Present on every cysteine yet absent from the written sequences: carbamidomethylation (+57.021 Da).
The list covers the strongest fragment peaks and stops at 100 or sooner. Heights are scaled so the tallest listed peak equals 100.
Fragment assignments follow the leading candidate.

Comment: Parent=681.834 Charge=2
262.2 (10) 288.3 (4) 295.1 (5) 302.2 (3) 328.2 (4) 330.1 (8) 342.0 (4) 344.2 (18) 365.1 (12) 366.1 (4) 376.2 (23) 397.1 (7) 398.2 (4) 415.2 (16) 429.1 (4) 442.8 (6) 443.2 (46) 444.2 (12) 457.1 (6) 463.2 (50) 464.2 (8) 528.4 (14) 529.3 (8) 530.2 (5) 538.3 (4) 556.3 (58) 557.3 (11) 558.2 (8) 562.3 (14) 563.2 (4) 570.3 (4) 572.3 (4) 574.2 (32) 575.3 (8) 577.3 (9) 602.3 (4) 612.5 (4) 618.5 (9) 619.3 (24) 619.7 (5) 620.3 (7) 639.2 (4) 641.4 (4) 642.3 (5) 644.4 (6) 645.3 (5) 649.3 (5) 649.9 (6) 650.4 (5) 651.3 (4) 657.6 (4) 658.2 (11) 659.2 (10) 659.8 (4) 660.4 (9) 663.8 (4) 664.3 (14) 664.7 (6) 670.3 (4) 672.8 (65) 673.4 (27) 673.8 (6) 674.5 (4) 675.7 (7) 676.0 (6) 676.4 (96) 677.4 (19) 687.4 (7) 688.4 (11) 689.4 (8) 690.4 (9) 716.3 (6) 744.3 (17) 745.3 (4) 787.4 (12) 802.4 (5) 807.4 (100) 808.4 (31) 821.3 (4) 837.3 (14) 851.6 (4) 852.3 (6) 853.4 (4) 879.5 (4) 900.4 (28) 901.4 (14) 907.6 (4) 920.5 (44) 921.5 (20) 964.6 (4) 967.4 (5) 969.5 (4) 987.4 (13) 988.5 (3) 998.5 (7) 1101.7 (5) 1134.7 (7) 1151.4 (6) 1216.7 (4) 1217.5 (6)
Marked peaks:
y2: 262.2
b3: 344.2
y3: 376.2
a4: 415.2
b4: 443.2
b4 isotope: 444.2
y4: 463.2
y4 isotope: 464.2
a5: 528.4
b5-H2O: 538.3
b5: 556.3
b5 isotope: 557.3
y5: 562.3
y5 isotope: 563.2
y6-NH3: 602.3
y6: 619.3
prec-H2O++: 672.8
y7: 676.4
y7 isotope: 677.4
b6: 687.4
a7: 716.3
b7: 744.3
b7 isotope: 745.3
y8: 807.4
y8 isotope: 808.4
b9: 900.4
b9 isotope: 901.4
y9: 920.5
y9 isotope: 921.5
b10-H2O: 969.5
b10: 987.4
b10 isotope: 988.5
b11: 1101.7
Ranked matches: {"IDDVIMGGVSNSR": "confident"}
Chemical formula: C55H95N17O21S | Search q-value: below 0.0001 | Protein match: NADH:ubiquinone oxidoreductase intermediate-associated protein 30 domain-containing protein (AB1Y20_017533, A0AB34JPF3) | Location: 87-99 | Precursor neutral mass: 1361.653 Da | Stretches of unproven order: I1-D3, S12-R13

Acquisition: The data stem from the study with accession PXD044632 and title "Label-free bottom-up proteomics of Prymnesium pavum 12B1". Biological source: Prymnesium parvum. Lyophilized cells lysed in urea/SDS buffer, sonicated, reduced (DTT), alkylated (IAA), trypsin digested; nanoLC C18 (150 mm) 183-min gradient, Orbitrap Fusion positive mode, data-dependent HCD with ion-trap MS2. Sample details: strain: 12B1; material: lyophilized cell pellet; extract: tryptic peptides (urea/SDS lysate). The protease used was trypsin. The peptide ions were fragmented by CID; the mass spectrometer was Orbitrap Fusion. Expect fragment mass errors of up to 0.5 m/z.